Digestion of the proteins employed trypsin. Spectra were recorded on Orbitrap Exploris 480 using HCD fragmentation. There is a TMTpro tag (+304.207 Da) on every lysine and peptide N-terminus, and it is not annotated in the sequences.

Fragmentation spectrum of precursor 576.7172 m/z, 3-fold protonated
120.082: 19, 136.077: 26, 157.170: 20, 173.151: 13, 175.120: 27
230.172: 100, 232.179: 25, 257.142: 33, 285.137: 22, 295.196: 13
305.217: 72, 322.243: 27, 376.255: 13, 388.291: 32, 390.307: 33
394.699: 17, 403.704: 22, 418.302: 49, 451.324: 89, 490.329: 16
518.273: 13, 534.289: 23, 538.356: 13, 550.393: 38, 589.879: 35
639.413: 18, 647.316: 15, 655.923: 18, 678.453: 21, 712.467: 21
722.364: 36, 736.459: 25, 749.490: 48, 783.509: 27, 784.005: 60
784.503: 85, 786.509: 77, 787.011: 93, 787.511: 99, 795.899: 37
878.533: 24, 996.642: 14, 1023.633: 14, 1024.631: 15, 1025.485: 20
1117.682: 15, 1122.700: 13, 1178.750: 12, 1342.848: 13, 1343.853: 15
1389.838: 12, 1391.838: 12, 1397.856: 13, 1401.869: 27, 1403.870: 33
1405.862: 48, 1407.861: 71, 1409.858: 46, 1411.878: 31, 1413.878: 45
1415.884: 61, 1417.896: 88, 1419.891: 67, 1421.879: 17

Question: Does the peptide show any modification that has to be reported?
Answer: No.

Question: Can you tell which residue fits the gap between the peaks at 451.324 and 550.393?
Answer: The distance between the peaks is 99.069, which fits the residue mass of valine (V), 99.068.

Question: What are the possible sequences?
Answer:
#1 IKEAQVK (confidence 0.99)

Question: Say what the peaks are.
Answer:
m/z 305.22: cleaved tag
m/z 390.31: a1
m/z 418.30: b1
m/z 451.32: y1
m/z 490.33: b3(2+)
m/z 550.39: y2
m/z 589.88: b5(2+)
m/z 639.41: b6(2+)
m/z 655.92: y6(2+)
m/z 678.45: y3
m/z 749.49: y4
m/z 878.53: y5
m/z 1178.75: b5